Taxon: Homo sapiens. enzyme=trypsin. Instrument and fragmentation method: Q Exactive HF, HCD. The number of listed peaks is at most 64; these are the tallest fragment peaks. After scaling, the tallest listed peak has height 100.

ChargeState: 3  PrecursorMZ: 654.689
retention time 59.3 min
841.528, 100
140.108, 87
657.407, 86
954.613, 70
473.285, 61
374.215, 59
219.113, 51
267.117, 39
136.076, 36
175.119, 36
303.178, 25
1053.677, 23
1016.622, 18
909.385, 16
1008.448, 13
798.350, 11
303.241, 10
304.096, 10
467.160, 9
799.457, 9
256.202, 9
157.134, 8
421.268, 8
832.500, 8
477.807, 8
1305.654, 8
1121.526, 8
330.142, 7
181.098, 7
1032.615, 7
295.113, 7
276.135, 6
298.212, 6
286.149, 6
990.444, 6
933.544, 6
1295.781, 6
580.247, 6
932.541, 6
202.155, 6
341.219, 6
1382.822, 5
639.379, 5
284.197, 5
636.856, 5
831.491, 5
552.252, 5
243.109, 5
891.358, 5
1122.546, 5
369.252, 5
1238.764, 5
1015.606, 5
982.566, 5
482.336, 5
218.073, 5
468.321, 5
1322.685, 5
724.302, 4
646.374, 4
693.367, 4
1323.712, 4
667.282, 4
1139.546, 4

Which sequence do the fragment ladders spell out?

Precursor m/z = 654.689, charge = 3+, neutral mass = 1961.045 Da.

y series, C-terminal end first, starting from the mass of water plus a proton (19.018):
y1 175.119: +156.101 = R
y2 303.178: +128.059 = Q
y3 374.215: +71.037 = A
y4 473.285: +99.070 = V
y 657.407: +184.122 = a gap consistent with A + L/I
y 841.528: +184.121 = a gap consistent with A + L/I
y 954.613: +113.085 = L/I
y 1053.677: +99.064 = V
y 1238.764: +185.087 = a gap consistent with A + N, or G + Q
y 1295.781: +57.017 = G
y 1382.822: +87.041 = S
Intact peptide (MH+) less the final y ion: 579.23 = a gap, not read here

b ions in order from the N-terminus, measured from a proton (1.007):
b2 295.113: +294.106 = a gap consistent with F + M(+15.99), or M + Y
b4 467.160: +172.047 = a gap consistent with D + G
b5 580.247: +113.087 = L/I
b6 667.282: +87.035 = S
b7 724.302: +57.020 = G
b9 909.385: +185.083 = a gap consistent with A + N, or G + Q
b10 1008.448: +99.063 = V
b11 1121.526: +113.078 = L/I
b 1305.654: +184.128 = a gap consistent with A + L/I

Combined: [294.106][172.047]LSG[185.083]VL[184.128][184.122]VAQR. These steps give only the mass of each gap. Each L may be isoleucine.

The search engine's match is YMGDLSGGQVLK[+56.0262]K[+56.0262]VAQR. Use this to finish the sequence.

Gap 294.106 -> YM (294.104)
Gap 172.047 -> GD (172.048)
Gap 185.083 -> GQ (185.080)
Gap 184.128 -> K[+56.0262] (184.121)
Gap 184.122 -> K[+56.0262] (184.121)
The peptide's calculated mass is 1961.040 Da.

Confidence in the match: 0.90
Assignments:
136.076 → immonium Y
175.119 → y1
243.109 → int. GGQ
256.202 → int. K[+56.0262]V-CO
267.117 → a2
284.197 → int. K[+56.0262]V
286.149 → y2-NH3
295.113 → b2
298.212 → int. LK[+56.0262]
303.178 → y2
304.096 → int. MGD
330.142 → int. SGGQ
341.219 → int. QVL
369.252 → int. K[+56.0262]K[+56.0262]
374.215 → y3
421.268 → y6++
467.160 → b4
468.321 → int. K[+56.0262]K[+56.0262]V
473.285 → y4
477.807 → y7++
482.336 → int. LK[+56.0262]K[+56.0262]
552.252 → a5
580.247 → b5
657.407 → y5
667.282 → b6
724.302 → b7
841.528 → y6
891.358 → b9-H2O
909.385 → b9
954.613 → y7
990.444 → b10-H2O
1008.448 → b10
1053.677 → y8
1121.526 → b11
1238.764 → y10
1295.781 → y11
1305.654 → b12
1382.822 → y12